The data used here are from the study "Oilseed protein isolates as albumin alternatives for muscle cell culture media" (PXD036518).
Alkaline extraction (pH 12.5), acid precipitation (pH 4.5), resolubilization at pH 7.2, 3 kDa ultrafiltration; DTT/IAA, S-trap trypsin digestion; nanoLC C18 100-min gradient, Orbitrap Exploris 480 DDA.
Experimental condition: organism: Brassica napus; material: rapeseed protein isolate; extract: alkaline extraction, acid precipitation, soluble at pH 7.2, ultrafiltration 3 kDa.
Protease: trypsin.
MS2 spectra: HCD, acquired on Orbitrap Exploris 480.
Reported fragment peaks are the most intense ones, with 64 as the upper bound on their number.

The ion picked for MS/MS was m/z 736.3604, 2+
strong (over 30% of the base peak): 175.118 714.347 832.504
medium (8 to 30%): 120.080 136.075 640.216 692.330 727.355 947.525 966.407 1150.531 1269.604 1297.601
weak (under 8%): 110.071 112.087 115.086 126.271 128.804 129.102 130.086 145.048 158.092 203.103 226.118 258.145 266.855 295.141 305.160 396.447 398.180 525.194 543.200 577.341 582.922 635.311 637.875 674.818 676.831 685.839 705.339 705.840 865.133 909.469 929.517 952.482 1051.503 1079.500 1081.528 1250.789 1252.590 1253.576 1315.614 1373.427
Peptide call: TTGNEDAIAALAFR with a sodium ion in place of a proton (+21.982 Da); the site is not settled
Probability correct: 90%
Neutral mass: 1470.706 Da
Annotated peaks: {"y1": 175.118, "y8": 832.504, "b6": 640.216, "precursor-18^2+": 727.355, "b13": 1297.601, "immonium F": 120.080, "b12": 1150.531, "y12": 1269.604, "y9": 947.525, "b10": 966.407, "b5": 525.194, "b11": 1079.500, "y2-17": 305.160, "y12-17": 1252.590, "y1-17": 158.092, "b2": 203.103, "y5": 577.341, "y9-18": 929.517, "a11": 1051.503, "y12^2+": 635.311, "y13-18^2+": 676.831, "immonium R-17": 112.087, "y10-17": 1081.528, "y13^2+": 685.839}